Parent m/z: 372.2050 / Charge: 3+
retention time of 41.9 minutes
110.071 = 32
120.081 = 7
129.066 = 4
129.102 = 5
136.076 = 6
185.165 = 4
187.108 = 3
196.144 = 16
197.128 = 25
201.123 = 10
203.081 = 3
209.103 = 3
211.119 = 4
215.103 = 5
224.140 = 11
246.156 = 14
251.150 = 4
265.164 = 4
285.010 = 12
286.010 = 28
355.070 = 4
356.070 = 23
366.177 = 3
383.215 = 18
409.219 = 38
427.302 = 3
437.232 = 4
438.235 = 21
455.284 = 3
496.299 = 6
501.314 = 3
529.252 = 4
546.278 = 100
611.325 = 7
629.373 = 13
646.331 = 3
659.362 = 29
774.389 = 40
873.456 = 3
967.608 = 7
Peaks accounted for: y3 (409.219); y4 (546.278); y5 (659.362); y6 (774.389); y7 (873.456); y7(2+) (437.232); y4-17 (529.252); b2-18 (224.140); b4-18 (438.235); int(VD-28) (187.108); int(HA) (209.103); int(VD) (215.103); int(LH) (251.150); int(DLH) (366.177); immonium H (110.071); immonium Y (136.076)
Peptide matches:
  QLVDLHARY 99%
Elemental formula: C50H79N15O14
Precursor error: +0.1 ppm
Explained intensity: 57%
Bonds covered: 5 of 8
From protein: Phospholipid hydroperoxide glutathione peroxidase GPX4 (GPX4, P36969)
Position in protein: 82-90
Precursor neutral mass: 1113.593 Da

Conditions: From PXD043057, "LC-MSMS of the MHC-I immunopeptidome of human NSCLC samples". Organism(s): Homo sapiens. No protease was used to prepare these peptides. Acquisition instrument: orbitrap.